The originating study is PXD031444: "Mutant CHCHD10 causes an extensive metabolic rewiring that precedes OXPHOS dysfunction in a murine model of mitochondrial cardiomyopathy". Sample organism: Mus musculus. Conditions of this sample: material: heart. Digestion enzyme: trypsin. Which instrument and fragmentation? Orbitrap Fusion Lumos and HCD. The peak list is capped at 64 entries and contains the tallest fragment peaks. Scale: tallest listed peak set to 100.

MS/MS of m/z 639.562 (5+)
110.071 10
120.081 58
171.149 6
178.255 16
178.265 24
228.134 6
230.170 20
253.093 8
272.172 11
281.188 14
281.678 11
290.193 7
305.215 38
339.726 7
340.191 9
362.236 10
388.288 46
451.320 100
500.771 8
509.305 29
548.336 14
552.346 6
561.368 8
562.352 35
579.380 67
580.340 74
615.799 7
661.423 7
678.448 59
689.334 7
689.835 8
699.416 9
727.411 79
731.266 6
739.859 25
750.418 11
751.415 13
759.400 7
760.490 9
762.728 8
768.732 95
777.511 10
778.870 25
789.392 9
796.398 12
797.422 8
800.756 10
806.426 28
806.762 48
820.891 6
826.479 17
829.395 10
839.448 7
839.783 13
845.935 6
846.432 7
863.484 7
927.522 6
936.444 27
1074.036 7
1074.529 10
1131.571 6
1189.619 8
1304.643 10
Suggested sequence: [+304.2071]-GFAFVTFDDHDTVDK[+304.2071]IVVQK[+304.2071]
Confidence: high, 99%
Modified residues: a TMTpro tag on the N-terminus, a TMTpro tag on K15 and a TMTpro tag on K20 | Chemical formula: C129[13C]21H232N28[15N]6O41 | Theoretical neutral mass: 3192.7641 Da | Intensity explained: 74% | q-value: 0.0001
Fragment ions:
110.071 10 imm. H
120.081 58 imm. F
171.149 6 none
178.255 16 none
178.265 24 none
228.134 6 int VQ
230.170 20 none
253.093 8 int DH
272.172 11 none
281.188 14 none
281.678 11 y2-17^2+
290.193 7 y2^2+
305.215 38 tag ion
339.726 7 y3^2+
340.191 9 none
362.236 10 b1
388.288 46 none
451.320 100 y1
500.771 8 none
509.305 29 b2
548.336 14 int DK[+304.2071]
552.346 6 a3
561.368 8 y2-18
562.352 35 y2-17
579.380 67 y2
580.340 74 b3
615.799 7 none
661.423 7 y3-17
678.448 59 y3
689.334 7 none
689.835 8 none
699.416 9 a4
727.411 79 b4
731.266 6 none
739.859 25 none
750.418 11 none
751.415 13 none
759.400 7 none
760.490 9 y4-17
762.728 8 none
768.732 95 b15^3+
777.511 10 y4
778.870 25 b11^2+
789.392 9 none
796.398 12 none
797.422 8 none
800.756 10 none
806.426 28 b16^3+
806.762 48 b16^3+ iso1
820.891 6 none
826.479 17 b5
829.395 10 b12^2+
839.448 7 b17^3+
839.783 13 b17^3+ iso1
845.935 6 none
846.432 7 none
863.484 7 none
927.522 6 b6
936.444 27 b14^2+
1074.036 7 none
1074.529 10 none
1131.571 6 none
1189.619 8 b8
1304.643 10 b9